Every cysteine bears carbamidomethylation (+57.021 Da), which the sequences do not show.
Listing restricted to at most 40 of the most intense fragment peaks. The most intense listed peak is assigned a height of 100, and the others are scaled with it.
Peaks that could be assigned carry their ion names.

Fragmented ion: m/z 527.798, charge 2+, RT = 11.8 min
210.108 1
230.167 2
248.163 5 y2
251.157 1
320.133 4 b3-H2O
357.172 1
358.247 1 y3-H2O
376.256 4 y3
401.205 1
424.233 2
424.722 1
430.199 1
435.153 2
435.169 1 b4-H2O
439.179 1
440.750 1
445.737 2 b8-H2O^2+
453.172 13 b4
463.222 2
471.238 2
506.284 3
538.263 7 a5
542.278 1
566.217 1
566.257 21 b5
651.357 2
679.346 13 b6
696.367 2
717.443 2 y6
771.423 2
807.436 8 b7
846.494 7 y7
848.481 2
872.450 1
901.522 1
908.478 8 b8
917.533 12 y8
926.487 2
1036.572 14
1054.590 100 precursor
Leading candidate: HAEDIIKTK
ID confidence: 99%
Mods: none; Bond coverage: 8 of 8; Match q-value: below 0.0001; Protein: ATP-dependent Clp protease proteolytic subunit (clpP, B8GX16); Precursor neutral mass: 1053.581 Da; Order not fixed by the main ion series: none

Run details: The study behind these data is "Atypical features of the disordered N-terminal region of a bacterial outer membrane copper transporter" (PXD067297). Material from Caulobacter vibrioides NA1000 was analysed. Sample details: strain: NA1000; medium: PYE. Cleavage enzyme: trypsin. MS instrument: timsTOF Pro.